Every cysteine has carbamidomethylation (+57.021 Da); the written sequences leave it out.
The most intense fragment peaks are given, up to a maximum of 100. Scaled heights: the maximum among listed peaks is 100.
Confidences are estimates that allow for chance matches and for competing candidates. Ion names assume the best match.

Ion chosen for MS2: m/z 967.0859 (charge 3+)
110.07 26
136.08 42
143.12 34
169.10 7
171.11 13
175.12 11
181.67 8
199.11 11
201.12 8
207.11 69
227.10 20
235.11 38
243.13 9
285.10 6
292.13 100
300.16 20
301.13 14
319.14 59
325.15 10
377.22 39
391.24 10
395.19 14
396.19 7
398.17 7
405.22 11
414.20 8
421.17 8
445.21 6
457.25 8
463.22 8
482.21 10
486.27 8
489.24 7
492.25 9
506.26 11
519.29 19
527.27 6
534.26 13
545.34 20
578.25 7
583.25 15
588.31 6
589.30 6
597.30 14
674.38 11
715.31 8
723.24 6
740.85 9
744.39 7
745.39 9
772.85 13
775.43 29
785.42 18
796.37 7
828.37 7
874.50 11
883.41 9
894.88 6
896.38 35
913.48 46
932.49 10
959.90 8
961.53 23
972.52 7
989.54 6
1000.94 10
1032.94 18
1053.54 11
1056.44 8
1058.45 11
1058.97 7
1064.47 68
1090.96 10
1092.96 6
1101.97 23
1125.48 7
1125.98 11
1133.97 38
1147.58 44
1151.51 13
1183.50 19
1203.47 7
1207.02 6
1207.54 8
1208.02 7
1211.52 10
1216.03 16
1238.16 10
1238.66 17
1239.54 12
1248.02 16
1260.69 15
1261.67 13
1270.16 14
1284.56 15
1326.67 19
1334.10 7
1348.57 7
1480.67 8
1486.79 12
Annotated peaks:
y2 +HY 319.14
y3 +Y 482.21
y4 +T 583.25
y7 +PTD 896.38
y9 +PA 1064.47
y10 +M[+15.9949] 1211.52
y11 +H 1348.57
y13 2+ +PV 772.85
y15 2+ +DE 894.88
y17 2+ +FE 1032.94
y19 2+ +SD 1133.97
y20 2+ +V 1183.50
y21 2+ +E 1248.02
b2 +AY 235.11
b3 +G 292.13
b4 +I 405.22
b5 +E 534.26
y2-H2O 301.13
y12-H2O 2+ 715.31
y13-CH4SO 2+ 740.85
y14-H2O 2+ 828.37
y17-CH4SO 2+ 1000.94
y19-CH4SO 2+ 1101.97
y20-CH4SO 2+ 1151.51
y21-CH4SO 2+ 1216.03
a2 207.11
a4 377.22
a5 506.26
internal GIE 300.16
internal YGIE 463.22
internal PTDTY 578.25
imm(H) 110.07
imm(Y) 136.08
Possible peptides:
  AYGIEVSDFEDEPVHM[+15.9949]PAPTDTYHY: 99%
Mods: oxidation on M16
Formula: C130H179N29O45S
Cleavages seen: 15 of 24
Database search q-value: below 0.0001
Residues whose order the peaks leave open: A1-Y2, S7-D8, F9-E10, D11-E12, P13-V14, P17-A18, P19-D21, H24-Y25

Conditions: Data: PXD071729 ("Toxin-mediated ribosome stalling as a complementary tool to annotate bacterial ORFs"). Sample species: Mycobacterium tuberculosis H37Rv. Protease for the digest: trypsin. Instrument | Orbitrap Eclipse.